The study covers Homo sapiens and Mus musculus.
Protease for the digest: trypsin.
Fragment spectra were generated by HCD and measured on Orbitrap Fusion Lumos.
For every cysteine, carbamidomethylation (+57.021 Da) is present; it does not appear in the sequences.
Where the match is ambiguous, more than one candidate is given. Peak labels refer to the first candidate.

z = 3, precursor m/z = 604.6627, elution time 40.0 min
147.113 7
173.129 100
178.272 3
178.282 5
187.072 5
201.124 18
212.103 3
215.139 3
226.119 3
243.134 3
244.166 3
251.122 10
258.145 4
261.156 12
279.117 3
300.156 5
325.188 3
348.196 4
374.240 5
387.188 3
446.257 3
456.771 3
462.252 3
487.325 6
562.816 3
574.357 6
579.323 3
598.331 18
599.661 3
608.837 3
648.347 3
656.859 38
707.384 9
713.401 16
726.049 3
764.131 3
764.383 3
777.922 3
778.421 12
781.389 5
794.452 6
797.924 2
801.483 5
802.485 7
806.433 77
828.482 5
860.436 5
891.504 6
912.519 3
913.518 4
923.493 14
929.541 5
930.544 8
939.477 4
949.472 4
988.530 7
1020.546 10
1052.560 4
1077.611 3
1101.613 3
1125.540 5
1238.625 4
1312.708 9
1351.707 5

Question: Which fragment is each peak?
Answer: y1 (147.11), y2 (261.16), y3 (374.24), y4 (487.33), y4++ (244.17), y7 (860.44), y8 (988.53), y9 (1101.61), y11 (1312.71), y11++ (656.86), y12++ (713.40), y13++ (777.92), y14++ (806.43), b2 (201.12), b3 (258.15), b4 (387.19), y11-NH3++ (648.35), y14-NH3++ (797.92), a2 (173.13), int(GE) (187.07), int(PN) (212.10), int(EL-CO) (215.14), int(EL) (243.13), int(LGE) (300.16), int(LPN) (325.19)

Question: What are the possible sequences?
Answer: SLGELPNLKEEDILNK (prob. 0.99)

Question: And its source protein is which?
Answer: HAUS augmin-like complex subunit 6 (HAUS6, Q7Z4H7, Homo sapiens), residues 927 to 942.

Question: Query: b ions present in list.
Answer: b2, b3 and b4.

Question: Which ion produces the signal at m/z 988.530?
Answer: m/z 988.530 is y8: the last 8 residues (KEEDILNK), charge 1+.

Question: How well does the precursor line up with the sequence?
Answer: We calculate m/z 604.6632, so the error is -0.8 ppm.